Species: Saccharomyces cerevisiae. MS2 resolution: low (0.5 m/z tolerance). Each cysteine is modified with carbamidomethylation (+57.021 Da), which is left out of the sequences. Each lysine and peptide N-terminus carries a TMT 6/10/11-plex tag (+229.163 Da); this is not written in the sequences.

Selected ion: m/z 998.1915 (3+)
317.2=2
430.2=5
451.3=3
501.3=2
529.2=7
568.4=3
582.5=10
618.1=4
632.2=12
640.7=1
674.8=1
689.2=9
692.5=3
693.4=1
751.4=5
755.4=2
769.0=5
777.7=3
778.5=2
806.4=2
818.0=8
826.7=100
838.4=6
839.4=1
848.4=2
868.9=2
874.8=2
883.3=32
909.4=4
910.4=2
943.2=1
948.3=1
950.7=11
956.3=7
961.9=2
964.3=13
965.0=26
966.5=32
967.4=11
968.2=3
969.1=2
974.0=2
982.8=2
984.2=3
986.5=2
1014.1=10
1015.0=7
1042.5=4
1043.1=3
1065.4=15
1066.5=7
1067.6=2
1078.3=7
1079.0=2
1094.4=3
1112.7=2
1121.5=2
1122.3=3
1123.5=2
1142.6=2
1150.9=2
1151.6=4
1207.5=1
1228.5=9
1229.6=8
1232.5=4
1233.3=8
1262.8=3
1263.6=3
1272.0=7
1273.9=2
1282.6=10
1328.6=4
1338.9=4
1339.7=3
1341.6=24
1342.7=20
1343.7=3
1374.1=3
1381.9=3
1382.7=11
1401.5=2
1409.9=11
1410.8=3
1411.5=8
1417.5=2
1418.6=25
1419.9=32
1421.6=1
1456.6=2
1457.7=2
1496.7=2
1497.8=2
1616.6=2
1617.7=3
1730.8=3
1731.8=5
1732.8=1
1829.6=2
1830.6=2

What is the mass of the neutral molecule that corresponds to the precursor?
Mass (neutral) 2991.553 Da, computed as (m/z − 1.00728) × 3.

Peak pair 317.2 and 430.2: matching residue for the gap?
Here the gap is 113.0, a match for leucine or isoleucine (L/I) with its residue mass of 113.1.

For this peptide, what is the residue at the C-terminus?
That is arginine (R).

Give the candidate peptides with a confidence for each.
1. SLVYNKVNCDLYVGASGNELYR (confidence 99%)

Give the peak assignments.
317.2 b1; 430.2 b2; 451.3 y3; 529.2 b3; 582.5 b6(2+); 632.2 b7(2+); 689.2 b8(2+); 692.5 b4; 693.4 b4 isotope; 751.4 y6; 769.0 b9(2+); 806.4 b5; 826.7 b10(2+); 838.4 y7; 839.4 y7 isotope; 883.3 b11(2+); 909.4 y8; 910.4 y8 isotope; 964.3 b12(2+); 966.5 y9; 967.4 y9 isotope; 1014.1 b13(2+); 1042.5 b14(2+); 1065.4 y10; 1066.5 y10 isotope; 1078.3 b15(2+); 1121.5 b16(2+); 1228.5 y11; 1229.6 y11 isotope; 1262.8 b7; 1263.6 b7 isotope; 1282.6 y20(2+); 1338.9 y21(2+); 1341.6 y12; 1342.7 y12 isotope; 1409.9 b21(2+); 1730.8 y15

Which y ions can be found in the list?
y3, y6, y7, y8, y9, y10, y11, y12, y15, y20 and y21.

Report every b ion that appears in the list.
b1, b2, b3, b4, b5, b6, b7, b8, b9, b10, b11, b12, b13, b14, b15, b16 and b21.

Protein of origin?
Ribosome biogenesis protein ENP2 (ENP2, P48234), residues 143 to 164.